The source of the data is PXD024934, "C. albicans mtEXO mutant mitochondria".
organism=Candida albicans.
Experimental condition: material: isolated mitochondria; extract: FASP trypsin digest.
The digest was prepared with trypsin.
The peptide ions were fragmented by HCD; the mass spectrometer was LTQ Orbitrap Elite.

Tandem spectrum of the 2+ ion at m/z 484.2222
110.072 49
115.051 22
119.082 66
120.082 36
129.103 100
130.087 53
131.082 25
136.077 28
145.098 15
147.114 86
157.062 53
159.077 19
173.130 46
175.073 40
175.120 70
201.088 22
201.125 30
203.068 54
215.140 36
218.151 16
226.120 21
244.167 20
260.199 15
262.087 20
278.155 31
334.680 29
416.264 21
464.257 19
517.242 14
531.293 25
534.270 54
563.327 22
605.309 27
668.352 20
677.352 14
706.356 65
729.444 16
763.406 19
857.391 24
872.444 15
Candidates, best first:
* TC[+57.0215]TAPFDR (high, 99%)
Mods: carbamidomethylation on C2 | Monoisotopic mass: 966.4229 Da | Matched intensity: 21% | Bonds covered: 4 of 7 | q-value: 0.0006 | From protein: Mitochondrial thiamine pyrophosphate carrier 1 (CAALFM_C209510CA, Q59YC3) | Protein positions: 231-238 | Order taken from the database: T1-C2, P5-D7
Peak assignments: {"y1": 175.120, "y6": 706.356, "y4": 534.270, "imm. F": 120.082, "y5": 605.309, "b2": 262.087, "y4-NH3": 517.242}